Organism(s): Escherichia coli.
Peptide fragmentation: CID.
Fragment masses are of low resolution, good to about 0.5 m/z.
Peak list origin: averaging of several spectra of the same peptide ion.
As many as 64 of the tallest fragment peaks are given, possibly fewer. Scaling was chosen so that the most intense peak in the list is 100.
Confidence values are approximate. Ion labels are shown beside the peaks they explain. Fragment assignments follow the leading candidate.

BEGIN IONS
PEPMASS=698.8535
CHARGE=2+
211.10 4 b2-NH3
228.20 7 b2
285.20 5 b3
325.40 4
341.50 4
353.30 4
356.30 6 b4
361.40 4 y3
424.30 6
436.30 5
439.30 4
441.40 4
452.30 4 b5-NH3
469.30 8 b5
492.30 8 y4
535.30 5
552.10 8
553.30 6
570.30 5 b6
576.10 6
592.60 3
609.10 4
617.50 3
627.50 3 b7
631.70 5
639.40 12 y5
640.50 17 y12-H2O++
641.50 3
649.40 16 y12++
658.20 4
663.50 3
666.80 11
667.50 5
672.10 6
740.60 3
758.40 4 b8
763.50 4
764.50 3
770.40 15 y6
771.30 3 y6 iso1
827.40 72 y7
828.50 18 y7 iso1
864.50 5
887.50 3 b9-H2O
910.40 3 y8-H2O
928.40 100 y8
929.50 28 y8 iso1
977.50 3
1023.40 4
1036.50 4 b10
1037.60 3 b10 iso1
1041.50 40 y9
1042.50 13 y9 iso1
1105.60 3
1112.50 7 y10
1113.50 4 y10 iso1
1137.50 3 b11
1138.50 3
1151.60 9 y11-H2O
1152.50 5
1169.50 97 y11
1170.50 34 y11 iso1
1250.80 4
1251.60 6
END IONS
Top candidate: VQGALTGMM[Oxidation]MTLK 0.95
Share of listed intensity explained: 79%; Protein: Argininosuccinate lyase (argH, P11447); Order taken from the database: L12-K13